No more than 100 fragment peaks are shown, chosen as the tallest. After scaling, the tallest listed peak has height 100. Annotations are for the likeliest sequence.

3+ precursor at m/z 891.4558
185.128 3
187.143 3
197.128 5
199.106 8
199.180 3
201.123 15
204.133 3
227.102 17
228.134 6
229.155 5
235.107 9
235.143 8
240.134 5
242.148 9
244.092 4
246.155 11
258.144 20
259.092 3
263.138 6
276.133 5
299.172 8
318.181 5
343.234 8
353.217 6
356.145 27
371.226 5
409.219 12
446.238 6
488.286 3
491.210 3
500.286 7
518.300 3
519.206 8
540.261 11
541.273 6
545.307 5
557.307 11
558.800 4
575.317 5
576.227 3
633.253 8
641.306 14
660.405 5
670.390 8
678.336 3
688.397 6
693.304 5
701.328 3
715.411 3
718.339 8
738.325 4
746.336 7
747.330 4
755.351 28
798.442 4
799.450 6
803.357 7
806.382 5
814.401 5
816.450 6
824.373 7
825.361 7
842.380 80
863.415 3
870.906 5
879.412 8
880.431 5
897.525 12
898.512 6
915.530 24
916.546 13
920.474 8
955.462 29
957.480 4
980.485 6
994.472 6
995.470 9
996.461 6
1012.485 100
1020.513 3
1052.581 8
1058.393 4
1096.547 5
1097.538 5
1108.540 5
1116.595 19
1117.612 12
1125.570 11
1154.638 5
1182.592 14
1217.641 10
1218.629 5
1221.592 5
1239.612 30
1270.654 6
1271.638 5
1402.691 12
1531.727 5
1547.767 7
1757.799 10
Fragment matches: 246.16 [y2 +AR], 409.22 [y3 +Y], 540.26 [y4 +M], 641.31 [y5 +T], 755.35 [y6 +N], 842.38 [y7 +S], 955.46 [y8 +L], 1012.49 [y9 +G], 1125.57 [y10 +L], 1182.59 [y11 +G], 1239.61 [y12 +G], 1402.69 [y13 +Y], 1531.73 [y14 +E], 1757.80 [y16 +PE], 879.41 [y16++], 201.12 [b2 +SL], 258.14 [b3 +G], 371.23 [b4 +L], 518.30 [b5 +F], 575.32 [b6 +G], 688.40 [b7 +I], 816.45 [b8 +Q], 915.53 [b9 +V], 1270.65 [b12 +PEE], 1547.77 [b15 +YGG], 738.33 [y6-NH3], 824.37 [y7-H2O], 825.36 [y7-NH3], 994.47 [y9-H2O], 995.47 [y9-NH3], 1108.54 [y10-NH3], 1221.59 [y12-H2O], 870.91 [y16-NH3++], 240.13 [b3-H2O], 353.22 [b4-H2O], 500.29 [b5-H2O], 557.31 [b6-H2O], 670.39 [b7-H2O], 798.44 [b8-H2O], 897.53 [b9-H2O], 898.51 [b9-NH3], 343.23 [a4], 660.41 [a7], 197.13 [internal VP], 199.11 [internal PE-CO], 227.10 [internal PE], 228.13 [internal QV], 235.11 [internal YA], 242.15 [internal IQ], 259.09 [internal EE], 299.17 [internal GIQ], 318.18 [internal GLF], 356.15 [internal PEE], 446.24 [internal FGIQ], 519.21 [internal PEEY], 576.23 [internal PEEYG], 633.25 [internal PEEYGG]
Shortlist:
#1 SLGLFGIQVPEEYGGLGLSNTMYAR, 0.99
Modifications: none | Chemical formula: C120H186N30O37S | Bonds covered: 21 of 24 | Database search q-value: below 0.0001 | Protein match: Complex I assembly factor ACAD9, mitochondrial (Acad9, Q8JZN5) | Protein positions: 107-131 | Taxon: Mus musculus | Neutral mass: 2671.346 Da

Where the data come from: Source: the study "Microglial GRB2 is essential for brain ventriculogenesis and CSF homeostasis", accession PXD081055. Species: Mus musculus. Conditions of this sample: material: whole brain; genotype: microglia-specific Grb2 knockout (Cx3cr1-Cre Grb2 fl/fl); health: hydrocephalus. The digesting enzyme was trypsin. Instrument = Q Exactive Plus; fragmentation = HCD.